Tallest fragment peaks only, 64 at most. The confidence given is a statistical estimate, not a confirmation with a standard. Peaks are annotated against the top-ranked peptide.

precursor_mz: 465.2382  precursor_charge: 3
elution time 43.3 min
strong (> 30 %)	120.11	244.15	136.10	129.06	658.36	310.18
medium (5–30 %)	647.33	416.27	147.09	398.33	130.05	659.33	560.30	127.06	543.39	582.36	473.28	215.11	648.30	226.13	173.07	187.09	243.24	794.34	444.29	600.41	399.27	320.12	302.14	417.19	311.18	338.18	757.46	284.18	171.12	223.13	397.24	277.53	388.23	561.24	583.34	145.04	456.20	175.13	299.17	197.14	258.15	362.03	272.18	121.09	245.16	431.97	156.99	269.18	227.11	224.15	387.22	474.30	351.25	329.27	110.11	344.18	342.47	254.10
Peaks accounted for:
imm(F)	120.11
y1-H2O	129.06
imm(Y)	136.10
y1	147.09
y2	310.18
b3	329.27
b4	416.27
b4 isotope	417.19
y3-NH3	456.20
y3	473.28
y3 isotope	474.30
y4	560.30
y4 isotope	561.24
b6-H2O	582.36
b6	600.41
y5	647.33
y5 isotope	648.30
y6	794.34
Sequence: KISSPSFSSYYK (confidence 0.99)
PTMs: none | Chemical formula: C65H96N14O20 | Calculated monoisotopic mass: 1392.6925 Da | Error: +0.2 ppm | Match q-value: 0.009 | Species: Mus musculus | Order taken from the database: K1-S3, P5-S6

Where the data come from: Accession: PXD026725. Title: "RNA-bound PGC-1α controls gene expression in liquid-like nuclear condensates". This one is from Mus musculus. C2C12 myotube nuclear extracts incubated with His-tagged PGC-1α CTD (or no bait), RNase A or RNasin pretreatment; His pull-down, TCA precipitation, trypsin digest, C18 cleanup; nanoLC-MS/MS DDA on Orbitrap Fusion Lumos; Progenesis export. The sample was digested using trypsin. Expect fragment mass errors of up to 0.5 m/z.